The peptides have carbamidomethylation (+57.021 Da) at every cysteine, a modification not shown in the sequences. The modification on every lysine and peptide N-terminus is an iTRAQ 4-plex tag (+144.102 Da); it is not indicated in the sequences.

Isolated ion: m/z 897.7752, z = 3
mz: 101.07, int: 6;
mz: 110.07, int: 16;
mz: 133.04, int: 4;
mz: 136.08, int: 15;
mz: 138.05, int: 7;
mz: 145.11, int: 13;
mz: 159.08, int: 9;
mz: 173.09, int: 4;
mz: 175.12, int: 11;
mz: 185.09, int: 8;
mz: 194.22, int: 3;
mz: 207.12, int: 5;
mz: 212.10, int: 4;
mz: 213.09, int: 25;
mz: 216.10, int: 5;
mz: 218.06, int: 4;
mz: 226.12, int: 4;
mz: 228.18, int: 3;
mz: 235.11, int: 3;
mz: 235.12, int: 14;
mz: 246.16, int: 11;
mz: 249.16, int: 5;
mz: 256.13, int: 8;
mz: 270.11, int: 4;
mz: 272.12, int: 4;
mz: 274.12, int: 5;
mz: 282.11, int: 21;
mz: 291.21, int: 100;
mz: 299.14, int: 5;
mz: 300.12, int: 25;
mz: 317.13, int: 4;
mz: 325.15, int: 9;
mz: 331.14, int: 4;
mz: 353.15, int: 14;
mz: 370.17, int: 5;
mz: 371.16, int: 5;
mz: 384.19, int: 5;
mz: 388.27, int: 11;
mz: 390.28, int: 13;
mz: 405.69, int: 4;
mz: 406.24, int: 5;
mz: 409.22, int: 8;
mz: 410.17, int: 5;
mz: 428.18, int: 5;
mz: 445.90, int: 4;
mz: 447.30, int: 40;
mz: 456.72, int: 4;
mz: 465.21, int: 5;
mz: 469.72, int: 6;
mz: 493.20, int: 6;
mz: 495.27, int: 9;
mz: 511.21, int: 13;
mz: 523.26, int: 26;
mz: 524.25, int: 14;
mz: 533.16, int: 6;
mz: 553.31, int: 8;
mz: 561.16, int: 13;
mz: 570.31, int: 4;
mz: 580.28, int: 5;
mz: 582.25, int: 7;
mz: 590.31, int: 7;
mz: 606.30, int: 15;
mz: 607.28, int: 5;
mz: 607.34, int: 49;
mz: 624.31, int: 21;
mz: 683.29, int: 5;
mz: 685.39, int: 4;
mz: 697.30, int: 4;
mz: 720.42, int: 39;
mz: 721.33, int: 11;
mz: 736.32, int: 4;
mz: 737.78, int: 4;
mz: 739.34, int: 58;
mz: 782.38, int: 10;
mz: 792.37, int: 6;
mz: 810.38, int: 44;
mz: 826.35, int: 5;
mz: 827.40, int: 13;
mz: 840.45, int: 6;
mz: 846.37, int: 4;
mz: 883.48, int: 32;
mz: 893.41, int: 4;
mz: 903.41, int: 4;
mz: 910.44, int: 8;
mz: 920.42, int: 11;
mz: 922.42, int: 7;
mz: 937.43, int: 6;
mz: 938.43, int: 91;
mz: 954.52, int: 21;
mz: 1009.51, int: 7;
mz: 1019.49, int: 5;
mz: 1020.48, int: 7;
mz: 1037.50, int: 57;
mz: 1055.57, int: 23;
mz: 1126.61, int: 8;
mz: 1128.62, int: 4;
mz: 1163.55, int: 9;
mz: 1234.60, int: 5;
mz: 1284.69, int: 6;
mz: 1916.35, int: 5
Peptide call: TYNTN[Deamidated]AQVPDSAGTATAYLCGVK - 0.99
Formula: C110[13C]6H183N29[15N]2O40S; Calculated mass: 2690.3101 Da; Matched intensity: 73%; Bond coverage: 18 of 22; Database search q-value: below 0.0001
Peak labels: 101.07 = imm Q, 133.04 = imm C(cam), 136.08 = imm Y, 145.11 = tag ion, 159.08 = SA internal, 173.09 = TA internal, 185.09 = PD-CO internal, 213.09 = PD internal, 216.10 = NT internal, 218.06 = CG internal, 235.11 = AY internal, 246.16 = b(1), 274.12 = LC internal, 282.11 = PDS-H2O internal, 291.21 = y(1), 300.12 = PDS internal, 317.13 = CGV internal, 331.14 = LCG internal, 371.16 = PDSA internal, 390.28 = y(2), 409.22 = b(2), 428.18 = PDSAG internal, 447.30 = y(3), 495.27 = a(3), 523.26 = b(3), 590.31 = y(4)-NH3, 606.30 = b(4)-H2O, 607.28 = b(4)-NH3, 607.34 = y(4), 624.31 = b(4), 720.42 = y(5), 721.33 = b(5)-H2O, 739.34 = b(5), 782.38 = a(6), 792.37 = b(6)-H2O, 810.38 = b(6), 883.48 = y(6), 910.44 = a(7), 920.42 = b(7)-H2O, 938.43 = b(7), 954.52 = y(7), 1009.51 = a(8), 1019.49 = b(8)-H2O, 1020.48 = b(8)-NH3, 1037.50 = b(8), 1055.57 = y(8), 1126.61 = y(9), 1284.69 = y(11)

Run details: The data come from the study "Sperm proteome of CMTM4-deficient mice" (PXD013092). Species sampled: Mus musculus. The sample: material: sperm; itraq mix: Cmtm4 knockout and wild type. Protein cleavage by trypsin. Acquired on Q Exactive.